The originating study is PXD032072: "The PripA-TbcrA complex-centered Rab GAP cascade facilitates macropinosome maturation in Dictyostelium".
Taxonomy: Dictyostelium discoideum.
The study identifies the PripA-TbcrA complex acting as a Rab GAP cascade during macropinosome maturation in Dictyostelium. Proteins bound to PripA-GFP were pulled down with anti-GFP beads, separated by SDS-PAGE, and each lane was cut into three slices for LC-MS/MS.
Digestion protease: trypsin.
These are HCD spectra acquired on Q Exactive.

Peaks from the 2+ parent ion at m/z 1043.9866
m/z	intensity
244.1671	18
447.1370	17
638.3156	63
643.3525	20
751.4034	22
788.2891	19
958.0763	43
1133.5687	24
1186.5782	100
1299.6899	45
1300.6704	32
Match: DSEDNNLINSSFLSGSYPK (90%)
Mods: none
Calculated monoisotopic mass: 2085.9491 Da
Bond coverage: 5 of 18
From protein: Protein P80 (p80, Q7YXD4)
Species: Dictyostelium discoideum
Precursor neutral mass: 2085.959 Da
Order taken from the database: D1-D4, N5-I8, N9-F12, S14-Y17, P18-K19
Peaks accounted for:
1186.5782: y11
638.3156: y6
751.4034: y7
244.1671: y2
447.1370: b4